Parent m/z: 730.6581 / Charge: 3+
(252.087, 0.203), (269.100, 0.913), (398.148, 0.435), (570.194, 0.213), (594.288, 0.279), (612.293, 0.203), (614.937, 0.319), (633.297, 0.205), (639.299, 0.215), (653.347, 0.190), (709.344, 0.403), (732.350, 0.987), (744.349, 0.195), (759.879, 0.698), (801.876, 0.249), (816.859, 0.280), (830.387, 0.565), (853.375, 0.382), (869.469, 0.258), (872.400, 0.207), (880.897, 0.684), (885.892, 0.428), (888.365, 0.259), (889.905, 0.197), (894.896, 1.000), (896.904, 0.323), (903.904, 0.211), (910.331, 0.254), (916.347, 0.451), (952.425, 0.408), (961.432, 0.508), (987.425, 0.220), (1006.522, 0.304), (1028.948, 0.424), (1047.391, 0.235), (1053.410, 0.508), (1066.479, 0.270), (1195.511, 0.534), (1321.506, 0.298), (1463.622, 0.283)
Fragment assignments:
869.47: y9+
1006.52: y10+
896.90: y18++
961.43: y19++
269.10: b2+
398.15: b3+
570.19: b5+
910.33: b9+
1047.39: b10+
1321.51: b12+
1463.62: b13+
987.43: b19++
612.29: y7-H2O+
709.34: y8-H2O+
801.88: y16-H2O++
952.43: y19-H2O++
885.89: b17-NH3++
1028.95: b20-H2O++
Candidates, best first:
  MHEGDEGPGHHHK[+14.0157]PGLGEGTP: tentative
Observed mass: 2188.952 Da

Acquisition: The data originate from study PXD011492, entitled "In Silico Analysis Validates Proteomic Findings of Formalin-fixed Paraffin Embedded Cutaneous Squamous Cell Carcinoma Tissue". Origin (species): Homo sapiens. Sample conditions: material: skin tissue, formalin-fixed paraffin-embedded, laser-capture microdissected; clinical group: cutaneous squamous cell carcinoma tumor. The sample was digested using trypsin. Instrument: LTQ Orbitrap.